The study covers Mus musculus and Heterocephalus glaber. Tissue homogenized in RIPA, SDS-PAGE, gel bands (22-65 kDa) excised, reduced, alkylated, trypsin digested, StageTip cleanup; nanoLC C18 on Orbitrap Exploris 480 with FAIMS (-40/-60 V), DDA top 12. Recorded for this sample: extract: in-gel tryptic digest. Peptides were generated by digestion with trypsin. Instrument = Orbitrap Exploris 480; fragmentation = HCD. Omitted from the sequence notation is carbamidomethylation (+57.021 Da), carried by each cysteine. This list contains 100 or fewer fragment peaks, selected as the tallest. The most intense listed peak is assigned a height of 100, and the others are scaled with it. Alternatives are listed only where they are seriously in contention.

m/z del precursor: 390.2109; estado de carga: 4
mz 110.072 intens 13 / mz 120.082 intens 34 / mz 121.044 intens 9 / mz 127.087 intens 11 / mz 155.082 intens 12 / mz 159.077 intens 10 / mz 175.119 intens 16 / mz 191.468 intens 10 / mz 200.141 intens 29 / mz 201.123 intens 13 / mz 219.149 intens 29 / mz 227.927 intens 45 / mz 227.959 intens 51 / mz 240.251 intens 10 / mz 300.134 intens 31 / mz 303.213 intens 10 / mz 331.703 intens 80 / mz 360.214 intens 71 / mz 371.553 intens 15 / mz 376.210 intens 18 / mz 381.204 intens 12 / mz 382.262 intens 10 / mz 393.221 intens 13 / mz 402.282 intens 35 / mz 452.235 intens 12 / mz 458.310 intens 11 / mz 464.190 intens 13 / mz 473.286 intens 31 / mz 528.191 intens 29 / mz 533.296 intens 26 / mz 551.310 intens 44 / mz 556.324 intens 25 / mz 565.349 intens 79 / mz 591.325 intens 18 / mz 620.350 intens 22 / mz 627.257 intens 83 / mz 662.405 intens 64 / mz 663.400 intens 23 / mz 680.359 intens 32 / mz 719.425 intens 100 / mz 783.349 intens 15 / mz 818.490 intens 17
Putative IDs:
#1 IDAM[+15.9949]HGVVGPYVRK, 0.99
Chemical formula: C69H112N20O19S; Calculated mass: 1556.8133 Da; Precursor mass error: +0.7 ppm; Share of listed intensity explained: 43%; Measured neutral mass: 1556.814 Da; Order taken from the database: I1-M4, H5-V7, R13-K14
Fragment assignments: [(303.213, "y2"), (402.282, "y3"), (565.349, "y4"), (662.405, "y5"), (331.703, "y5^2+"), (719.425, "y6"), (360.214, "y6^2+"), (818.490, "y7"), (556.324, "y10^2+"), (201.123, "a2"), (127.087, "internal GP-CO"), (155.082, "internal GP"), (110.072, "imm. H")]